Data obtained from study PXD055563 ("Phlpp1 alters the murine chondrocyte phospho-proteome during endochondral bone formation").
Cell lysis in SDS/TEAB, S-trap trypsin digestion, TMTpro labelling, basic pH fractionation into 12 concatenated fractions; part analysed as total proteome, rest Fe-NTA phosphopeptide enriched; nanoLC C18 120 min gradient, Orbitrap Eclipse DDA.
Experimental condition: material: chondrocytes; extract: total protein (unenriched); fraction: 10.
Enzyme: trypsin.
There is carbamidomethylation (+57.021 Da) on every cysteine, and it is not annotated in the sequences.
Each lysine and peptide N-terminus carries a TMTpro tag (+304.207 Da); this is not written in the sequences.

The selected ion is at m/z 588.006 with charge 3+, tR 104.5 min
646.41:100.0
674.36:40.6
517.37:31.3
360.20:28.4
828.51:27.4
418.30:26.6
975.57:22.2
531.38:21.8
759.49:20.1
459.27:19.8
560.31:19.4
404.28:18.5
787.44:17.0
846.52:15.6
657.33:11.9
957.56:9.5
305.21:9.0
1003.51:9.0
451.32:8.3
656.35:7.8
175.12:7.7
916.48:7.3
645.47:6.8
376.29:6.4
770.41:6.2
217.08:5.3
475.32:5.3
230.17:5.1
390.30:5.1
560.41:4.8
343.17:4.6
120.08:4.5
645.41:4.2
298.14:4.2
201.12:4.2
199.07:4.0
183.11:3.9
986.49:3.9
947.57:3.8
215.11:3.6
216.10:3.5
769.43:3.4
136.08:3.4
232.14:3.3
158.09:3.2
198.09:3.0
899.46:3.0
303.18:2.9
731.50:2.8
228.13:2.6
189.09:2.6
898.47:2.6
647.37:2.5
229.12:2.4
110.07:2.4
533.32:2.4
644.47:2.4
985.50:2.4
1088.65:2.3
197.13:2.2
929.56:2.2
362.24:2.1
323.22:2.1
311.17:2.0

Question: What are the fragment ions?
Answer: 175.12 -> y1 +R | 232.14 -> y2 +G | 303.18 -> y3 +A | 360.20 -> y4 +G | 459.27 -> y5 +V | 560.31 -> y6 +T | 674.36 -> y7 +N | 787.44 -> y8 +L | 916.48 -> y9 +E | 1003.51 -> y10 +S | 418.30 -> b1 +L | 531.38 -> b2 +L | 646.41 -> b3 +D | 759.49 -> b4 +I | 846.52 -> b5 +S | 975.57 -> b6 +E | 1088.65 -> b7 +L | 158.09 -> y1-NH3 | 215.11 -> y2-NH3 | 343.17 -> y4-NH3 | 656.35 -> y7-H2O | 657.33 -> y7-NH3 | 769.43 -> y8-H2O | 770.41 -> y8-NH3 | 898.47 -> y9-H2O | 899.46 -> y9-NH3 | 985.50 -> y10-H2O | 986.49 -> y10-NH3 | 828.51 -> b5-H2O | 957.56 -> b6-H2O | 390.30 -> a1 | 731.50 -> a4 | 947.57 -> a6 | 183.11 -> internal-IS-H2O | 189.09 -> internal-SE-CO | 198.09 -> internal-NT-H2O | 199.07 -> internal-SE-H2O | 201.12 -> internal-IS | 216.10 -> internal-NT | 217.08 -> internal-SE | 228.13 -> internal-LN | 229.12 -> internal-LD | 305.21 -> whole tag

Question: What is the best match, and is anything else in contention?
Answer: LLDISELNTVGAGR (99%)